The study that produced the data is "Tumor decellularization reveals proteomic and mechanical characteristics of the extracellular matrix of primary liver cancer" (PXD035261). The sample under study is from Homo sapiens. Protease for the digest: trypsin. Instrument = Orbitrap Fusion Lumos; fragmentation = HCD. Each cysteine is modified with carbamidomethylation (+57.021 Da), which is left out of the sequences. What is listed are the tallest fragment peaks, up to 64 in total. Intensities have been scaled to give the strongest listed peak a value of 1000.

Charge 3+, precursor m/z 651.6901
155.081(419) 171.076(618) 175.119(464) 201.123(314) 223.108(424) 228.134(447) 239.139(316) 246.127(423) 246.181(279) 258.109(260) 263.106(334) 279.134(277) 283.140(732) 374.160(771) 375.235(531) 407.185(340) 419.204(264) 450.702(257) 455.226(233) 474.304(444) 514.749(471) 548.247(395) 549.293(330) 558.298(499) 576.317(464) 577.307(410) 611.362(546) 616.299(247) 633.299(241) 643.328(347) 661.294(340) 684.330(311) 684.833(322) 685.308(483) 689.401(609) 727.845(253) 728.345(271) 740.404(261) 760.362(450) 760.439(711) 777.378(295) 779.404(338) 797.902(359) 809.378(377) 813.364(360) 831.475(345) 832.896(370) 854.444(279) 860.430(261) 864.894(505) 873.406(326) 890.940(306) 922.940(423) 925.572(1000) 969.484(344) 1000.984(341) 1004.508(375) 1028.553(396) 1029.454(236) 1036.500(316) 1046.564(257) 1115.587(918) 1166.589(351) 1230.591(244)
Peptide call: RFDEHQSKPEILNLVK, near certain, 99%
Mods: none; Bonds covered: 8 of 15; Protein match: Collagen alpha-3(VI) chain (COL6A3, P12111); Protein positions: 889-904; Neutral mass: 1952.048 Da
Peak labels:
155.081(419)[?] 171.076(618)[?] 175.119(464)[?] 201.123(314)[?] 223.108(424)[?] 228.134(447)[?] 239.139(316)[?] 246.127(423)[?] 246.181(279)[y2] 258.109(260)[?] 263.106(334)[?] 279.134(277)[?] 283.140(732)[?] 374.160(771)[?] 375.235(531)[?] 407.185(340)[b6^2+] 419.204(264)[b3] 450.702(257)[b7^2+] 455.226(233)[?] 474.304(444)[?] 514.749(471)[b8^2+] 548.247(395)[b4] 549.293(330)[?] 558.298(499)[?] 576.317(464)[?] 577.307(410)[?] 611.362(546)[?] 616.299(247)[?] 633.299(241)[?] 643.328(347)[?] 661.294(340)[?] 684.330(311)[?] 684.833(322)[?] 685.308(483)[b5] 689.401(609)[?] 727.845(253)[?] 728.345(271)[?] 740.404(261)[?] 760.362(450)[?] 760.439(711)[?] 777.378(295)[?] 779.404(338)[?] 797.902(359)[b13^2+] 809.378(377)[?] 813.364(360)[b6] 831.475(345)[?] 832.896(370)[?] 854.444(279)[b14^2+] 860.430(261)[?] 864.894(505)[?] 873.406(326)[?] 890.940(306)[?] 922.940(423)[?] 925.572(1000)[y8] 969.484(344)[?] 1000.984(341)[?] 1004.508(375)[?] 1028.553(396)[?] 1029.454(236)[?] 1036.500(316)[?] 1046.564(257)[?] 1115.587(918)[?] 1166.589(351)[?] 1230.591(244)[?]